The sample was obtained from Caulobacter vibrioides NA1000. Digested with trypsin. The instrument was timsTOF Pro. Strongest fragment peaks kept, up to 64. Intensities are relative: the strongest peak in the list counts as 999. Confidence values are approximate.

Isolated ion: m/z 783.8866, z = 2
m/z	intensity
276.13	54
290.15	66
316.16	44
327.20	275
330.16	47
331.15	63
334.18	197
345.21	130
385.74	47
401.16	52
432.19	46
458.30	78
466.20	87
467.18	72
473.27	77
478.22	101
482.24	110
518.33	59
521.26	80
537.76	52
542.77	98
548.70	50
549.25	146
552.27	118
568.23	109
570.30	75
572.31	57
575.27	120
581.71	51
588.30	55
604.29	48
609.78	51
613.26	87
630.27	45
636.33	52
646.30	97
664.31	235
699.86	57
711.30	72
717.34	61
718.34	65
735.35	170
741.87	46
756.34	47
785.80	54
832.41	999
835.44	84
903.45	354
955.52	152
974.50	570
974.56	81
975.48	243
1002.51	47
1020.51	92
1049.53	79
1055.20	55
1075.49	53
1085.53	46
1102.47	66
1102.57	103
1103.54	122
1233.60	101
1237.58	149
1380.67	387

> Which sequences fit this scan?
{"SVFMQAAPFDGAPTK": "99%"}

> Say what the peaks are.
832.41 -> b8, 974.50 -> y10, 1380.67 -> y13, 903.45 -> y9, 327.20 -> y3-H2O, 664.31 -> b6, 334.18 -> b3, 735.35 -> b7, 345.21 -> y3, 575.27 -> b5-H2O, 1102.57 -> y11, 1233.60 -> y12, 542.77 -> y11-H2O^2, 646.30 -> b6-H2O, 473.27 -> y5, 570.30 -> y6-H2O, 718.34 -> y7-NH3, 331.15 -> int(MQA), 717.34 -> b7-H2O, 588.30 -> y6, 1085.53 -> y11-NH3, 316.16 -> b3-H2O

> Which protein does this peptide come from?
Aminoacyl peptidase (CCNA_02753, A0A0H3C9W9), residues 362 to 376.

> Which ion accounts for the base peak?
Identity of m/z 832.41: b8 - the first 8 residues (SVFMQAAP), charge 1+.

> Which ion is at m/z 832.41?
The annotation at m/z 832.41 is b8, which stands for the first 8 residues (SVFMQAAP), charge 1+.